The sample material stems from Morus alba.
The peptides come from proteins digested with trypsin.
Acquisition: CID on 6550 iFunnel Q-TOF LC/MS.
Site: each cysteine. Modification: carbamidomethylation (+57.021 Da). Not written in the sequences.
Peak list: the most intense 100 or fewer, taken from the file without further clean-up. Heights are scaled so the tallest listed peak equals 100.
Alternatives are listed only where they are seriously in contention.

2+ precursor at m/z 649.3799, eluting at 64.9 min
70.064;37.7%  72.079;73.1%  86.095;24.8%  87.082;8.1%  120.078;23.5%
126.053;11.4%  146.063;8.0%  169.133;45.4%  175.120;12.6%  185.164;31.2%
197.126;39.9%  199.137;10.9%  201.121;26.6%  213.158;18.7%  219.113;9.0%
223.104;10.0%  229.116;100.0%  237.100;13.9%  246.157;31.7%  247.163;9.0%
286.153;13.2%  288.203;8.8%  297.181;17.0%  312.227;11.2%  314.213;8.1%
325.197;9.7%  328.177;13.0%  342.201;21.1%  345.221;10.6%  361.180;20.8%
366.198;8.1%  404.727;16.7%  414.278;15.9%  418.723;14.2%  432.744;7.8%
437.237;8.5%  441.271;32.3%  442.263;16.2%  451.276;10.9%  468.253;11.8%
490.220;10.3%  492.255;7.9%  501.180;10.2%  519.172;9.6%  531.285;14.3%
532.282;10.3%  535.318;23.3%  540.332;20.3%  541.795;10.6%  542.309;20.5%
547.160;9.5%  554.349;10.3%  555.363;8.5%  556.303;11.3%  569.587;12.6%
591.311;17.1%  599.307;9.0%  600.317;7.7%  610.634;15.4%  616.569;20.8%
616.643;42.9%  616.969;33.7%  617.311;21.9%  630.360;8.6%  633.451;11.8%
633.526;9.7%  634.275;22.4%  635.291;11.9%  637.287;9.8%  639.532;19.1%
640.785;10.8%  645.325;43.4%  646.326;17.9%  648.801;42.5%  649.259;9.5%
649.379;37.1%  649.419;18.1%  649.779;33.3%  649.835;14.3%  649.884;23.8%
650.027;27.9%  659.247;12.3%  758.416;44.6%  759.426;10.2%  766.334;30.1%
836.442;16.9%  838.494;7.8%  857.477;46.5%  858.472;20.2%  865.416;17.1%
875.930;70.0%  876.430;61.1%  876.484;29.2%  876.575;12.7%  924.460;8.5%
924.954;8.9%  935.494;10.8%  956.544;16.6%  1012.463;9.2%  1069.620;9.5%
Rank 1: VEIVVLNADGIR, 99%
Theoretical neutral mass: 1296.7402 Da
Precursor mass error: +3.9 ppm
Explained intensity: 30%
Bonds covered: 10 of 11
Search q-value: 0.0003
Protein match: Proteasome subunit beta (L484_022430, W9QSD8)
Residues: 203-214
Residues the ladder does not order: V1-E2
Assignments: imm(V) = 72.079 | imm(L/I) = 86.095 | y1 = 175.120 | a2 = 201.121 | b2 = 229.116 | y2 = 288.203 | internal IVV = 312.227 | a3 = 314.213 | b3 = 342.201 | y3 = 345.221 | b4 = 441.271 | y5 = 531.285 | y10^2 = 535.318 | b5 = 540.332 | y6 = 645.325 | y6 M+1 = 646.326 | y7 = 758.416 | y7 M+1 = 759.426 | b8 = 838.494 | y8 = 857.477 | b9-H2O = 935.494 | y9 = 956.544 | y10 = 1069.620
Likely interfering peptide: VPPRPPGYAFVEFEDAR/3 at m/z 649.67, with b2 = 197.126 | y3 = 361.180 | y4 = 490.220 | y5 = 637.287 | y6 = 766.334 | y8 = 1012.463